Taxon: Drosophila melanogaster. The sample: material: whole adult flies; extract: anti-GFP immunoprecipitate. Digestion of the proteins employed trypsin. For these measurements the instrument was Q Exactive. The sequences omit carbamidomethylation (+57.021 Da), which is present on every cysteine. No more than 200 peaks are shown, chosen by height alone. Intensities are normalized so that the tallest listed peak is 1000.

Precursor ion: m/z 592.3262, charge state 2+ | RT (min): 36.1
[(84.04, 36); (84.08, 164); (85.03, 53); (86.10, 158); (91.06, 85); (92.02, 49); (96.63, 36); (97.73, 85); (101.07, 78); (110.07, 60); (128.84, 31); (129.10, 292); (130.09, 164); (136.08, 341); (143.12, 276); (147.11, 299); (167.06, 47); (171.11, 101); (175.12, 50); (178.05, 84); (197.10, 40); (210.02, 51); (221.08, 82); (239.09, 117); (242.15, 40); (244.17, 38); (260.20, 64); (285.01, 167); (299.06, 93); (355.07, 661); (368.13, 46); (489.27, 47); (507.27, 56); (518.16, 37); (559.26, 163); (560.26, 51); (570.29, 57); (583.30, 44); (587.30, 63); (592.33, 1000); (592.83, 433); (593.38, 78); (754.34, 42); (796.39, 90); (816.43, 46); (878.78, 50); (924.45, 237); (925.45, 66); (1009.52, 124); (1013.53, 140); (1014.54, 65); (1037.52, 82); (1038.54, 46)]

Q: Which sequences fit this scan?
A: AVNERPEQLK [high]

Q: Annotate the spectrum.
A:
immonium E-H2O	84.04
immonium K-NH3	84.08
immonium L/I	86.10
immonium Q	101.07
y1-H2O	129.10
y1-NH3	130.09
a2	143.12
y1	147.11
b2	171.11
y2	260.20
y8^2	507.27
b5	570.29
precursor^2	592.33
precursor^2 13C	592.83
b7	796.39
b8	924.45
b8 13C	925.45
y8	1013.53
y8 13C	1014.54
b9	1037.52

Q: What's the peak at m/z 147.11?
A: The ion y1 accounts for m/z 147.11: the last residue (K), charge 1+.

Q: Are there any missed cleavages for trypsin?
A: None were missed.

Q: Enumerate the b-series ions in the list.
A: b2, b5, b7, b8 and b9.

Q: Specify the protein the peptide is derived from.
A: Uncharacterized protein, isoform C (CG31367, A0A0B4KFB8), residues 480 to 489; number of other genes with the same peptide: 1.